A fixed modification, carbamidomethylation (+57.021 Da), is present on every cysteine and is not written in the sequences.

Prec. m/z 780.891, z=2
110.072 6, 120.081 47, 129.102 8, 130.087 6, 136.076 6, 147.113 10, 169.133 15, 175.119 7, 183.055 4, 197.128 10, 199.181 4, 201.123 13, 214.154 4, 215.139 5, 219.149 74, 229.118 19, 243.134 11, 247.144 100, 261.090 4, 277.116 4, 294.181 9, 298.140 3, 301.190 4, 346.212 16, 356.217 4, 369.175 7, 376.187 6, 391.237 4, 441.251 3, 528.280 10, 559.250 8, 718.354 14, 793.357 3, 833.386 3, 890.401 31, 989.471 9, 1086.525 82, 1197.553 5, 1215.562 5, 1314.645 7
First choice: VFVEPVGDW(+3.99)SFFK (0.90)
Elemental formula: C77H105N15O20
Calculated monoisotopic mass: 1559.7660 Da
Bonds covered: 11 of 12
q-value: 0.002
Taxon: Spodoptera frugiperda
Residues the ladder does not order: V1-F2
Fragment ions: immonium F (120.081); y(1)-H2O (129.102); y(1)-NH3 (130.087); y(1) (147.113); internal PV-CO (169.133); internal PV (197.128); internal VE-CO (201.123); a(2) (219.149); internal VE (229.118); b(2) (247.144); y(2) (294.181); b(3) (346.212); internal PVGD (369.175); internal FVE (376.187); y(3) (441.251); y(4) (528.280); internal PVGDW(+3.99) (559.250); y(5) (718.354); y(6) (833.386); y(7) (890.401); y(8) (989.471); y(9) (1086.525); y(10)-H2O (1197.553); y(10) (1215.562); y(11) (1314.645)

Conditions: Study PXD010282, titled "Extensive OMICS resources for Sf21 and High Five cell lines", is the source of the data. Organisms in this study: Spodoptera frugiperda and Trichoplusia ni. Sample details: strain: Sf21; material: cells; extract: tryptic peptides, high pH reversed-phase prefractionated; method: MaxQuant Andromeda peak list, HCD FTMS. Enzyme used for proteolysis: trypsin. Peaks come from MaxQuant's processed lists, in which most multiply charged fragments are given as 1+.